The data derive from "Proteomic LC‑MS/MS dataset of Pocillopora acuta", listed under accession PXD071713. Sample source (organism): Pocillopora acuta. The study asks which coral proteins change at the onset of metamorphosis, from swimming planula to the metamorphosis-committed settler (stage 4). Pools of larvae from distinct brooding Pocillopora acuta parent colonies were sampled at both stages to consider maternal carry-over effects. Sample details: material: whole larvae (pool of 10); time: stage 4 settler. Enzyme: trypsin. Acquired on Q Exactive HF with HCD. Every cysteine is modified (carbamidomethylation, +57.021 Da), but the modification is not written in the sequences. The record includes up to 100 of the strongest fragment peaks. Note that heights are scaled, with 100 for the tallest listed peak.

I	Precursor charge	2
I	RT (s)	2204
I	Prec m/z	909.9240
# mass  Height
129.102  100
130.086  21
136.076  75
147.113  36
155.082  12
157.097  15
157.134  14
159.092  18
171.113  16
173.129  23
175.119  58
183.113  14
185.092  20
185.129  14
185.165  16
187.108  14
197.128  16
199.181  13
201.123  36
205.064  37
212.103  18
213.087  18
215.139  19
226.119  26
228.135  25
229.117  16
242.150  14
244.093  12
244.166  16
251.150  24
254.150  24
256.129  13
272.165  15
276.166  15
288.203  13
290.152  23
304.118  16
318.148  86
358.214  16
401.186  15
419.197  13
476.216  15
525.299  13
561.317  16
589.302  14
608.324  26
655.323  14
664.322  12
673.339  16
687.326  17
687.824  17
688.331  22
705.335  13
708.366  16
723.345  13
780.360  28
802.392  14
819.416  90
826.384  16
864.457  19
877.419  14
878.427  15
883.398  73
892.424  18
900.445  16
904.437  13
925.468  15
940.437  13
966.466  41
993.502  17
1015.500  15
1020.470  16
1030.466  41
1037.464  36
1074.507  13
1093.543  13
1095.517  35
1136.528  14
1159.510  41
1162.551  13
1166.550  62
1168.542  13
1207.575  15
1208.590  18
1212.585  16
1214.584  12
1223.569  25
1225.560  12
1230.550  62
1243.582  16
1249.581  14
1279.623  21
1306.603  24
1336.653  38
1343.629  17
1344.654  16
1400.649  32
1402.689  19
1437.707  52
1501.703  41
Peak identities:
136.076  imm(Y)
175.119  y1
205.064  b2
242.150  internal GLA
254.150  b3-CH4SO
276.166  y2
290.152  a3
318.148  b3
401.186  b4-H2O
419.197  b4
476.216  b5
525.299  b6-CH4SO
589.302  b6
883.398  y7
966.466  y8-CH4SO
1015.500  b10-H2O
1030.466  y8
1095.517  y9-CH4SO
1159.510  y9
1166.550  y10-CH4SO
1230.550  y10
1336.653  y12-CH4SO
1343.629  y11
1400.649  y12
1437.707  y13-CH4SO
1501.703  y13
Ranking:
1. M(ox)GITGLAEFPYAM(ox)ETR (0.99)
Modified residues: oxidation on M1 and oxidation on M13 | Chemical formula: C79H123N19O26S2 | Precursor mass error: +0.4 ppm | Intensity explained: 40% | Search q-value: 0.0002 | Measured neutral mass: 1817.833 Da | Residues whose order the peaks leave open: M1-G2, P10-E14